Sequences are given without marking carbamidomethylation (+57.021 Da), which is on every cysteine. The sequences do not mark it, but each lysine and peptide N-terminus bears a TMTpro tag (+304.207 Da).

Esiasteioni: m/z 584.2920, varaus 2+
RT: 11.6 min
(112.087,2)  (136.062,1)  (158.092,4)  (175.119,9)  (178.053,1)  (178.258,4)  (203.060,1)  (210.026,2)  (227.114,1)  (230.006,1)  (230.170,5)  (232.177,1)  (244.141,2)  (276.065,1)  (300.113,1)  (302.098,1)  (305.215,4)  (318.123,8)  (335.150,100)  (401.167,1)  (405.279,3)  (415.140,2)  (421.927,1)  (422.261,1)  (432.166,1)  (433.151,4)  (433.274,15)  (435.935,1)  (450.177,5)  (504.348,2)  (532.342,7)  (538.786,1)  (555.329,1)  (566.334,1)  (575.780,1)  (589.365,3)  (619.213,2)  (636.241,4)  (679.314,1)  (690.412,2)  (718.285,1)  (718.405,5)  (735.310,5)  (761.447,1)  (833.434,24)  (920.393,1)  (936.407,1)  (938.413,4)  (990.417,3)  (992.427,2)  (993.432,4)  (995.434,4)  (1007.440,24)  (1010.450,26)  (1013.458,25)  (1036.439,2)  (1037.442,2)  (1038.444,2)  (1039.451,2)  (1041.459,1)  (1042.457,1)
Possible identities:
  QVGEDCR, probability 0.99
Modified residues: only the fixed ones | Intensity explained: 61% | Source protein: Septin-6 (Septin6, Q9R1T4) | Protein positions: 9-15 | Organism: Mus musculus | Observed mass: 1166.569 Da | Order not fixed by the main ion series: none
Peak labels:
- immonium R-NH3, 112.087
- y1-NH3, 158.092
- y1, 175.119
- int. DC, 276.065
- int. GED, 302.098
- cleaved tag, 305.215
- y2-NH3, 318.123
- y2, 335.150
- int. VGED, 401.167
- a1, 405.279
- y3-H2O, 432.166
- y3-NH3, 433.151
- b1, 433.274
- y3, 450.177
- a2, 504.348
- b2, 532.342
- p-NH3²⁺, 575.780
- b3, 589.365
- y5-NH3, 619.213
- y5, 636.241
- a4, 690.412
- y6-NH3, 718.285
- b4, 718.405
- y6, 735.310
- b5, 833.434

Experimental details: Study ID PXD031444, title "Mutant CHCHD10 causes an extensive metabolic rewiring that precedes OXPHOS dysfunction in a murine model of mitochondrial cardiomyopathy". The sample under study is from Mus musculus. Experimental condition: material: heart. The protease here was trypsin. Acquired on Orbitrap Fusion Lumos with HCD.